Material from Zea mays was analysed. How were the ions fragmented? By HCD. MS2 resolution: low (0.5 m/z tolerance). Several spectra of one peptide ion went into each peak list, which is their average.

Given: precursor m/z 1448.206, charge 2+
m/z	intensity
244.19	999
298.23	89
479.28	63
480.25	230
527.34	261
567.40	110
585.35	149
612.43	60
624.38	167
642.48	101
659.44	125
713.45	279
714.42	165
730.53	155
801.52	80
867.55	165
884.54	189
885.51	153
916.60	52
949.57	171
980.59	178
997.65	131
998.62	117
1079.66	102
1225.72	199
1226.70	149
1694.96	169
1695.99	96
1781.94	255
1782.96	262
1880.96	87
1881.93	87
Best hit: QGESLSGAATLVSSPEGVFEAGFFAPDPK (confidence 90%)
Formula: C130H195N31O44
Calculated mass: 2894.3974 Da
Intensity explained: 75%
Cleavages seen: 10 of 28
Assignments: 244.19 is y2 | 298.23 is b3-NH3 | 527.34 is y5 | 585.35 is b6-NH3 | 642.48 is b7-NH3 | 659.44 is b7 | 713.45 is b8-NH3 | 714.42 is b8-NH3+i | 730.53 is b8 | 801.52 is b9 | 884.54 is b10-H2O | 949.57 is y9 | 997.65 is b11-H2O or y19(2+) | 1225.72 is y11 | 1226.70 is y11+i | 1694.96 is y16 | 1695.99 is y16+i | 1781.94 is y17 | 1782.96 is y17+i | 1880.96 is y18 | 1881.93 is y18+i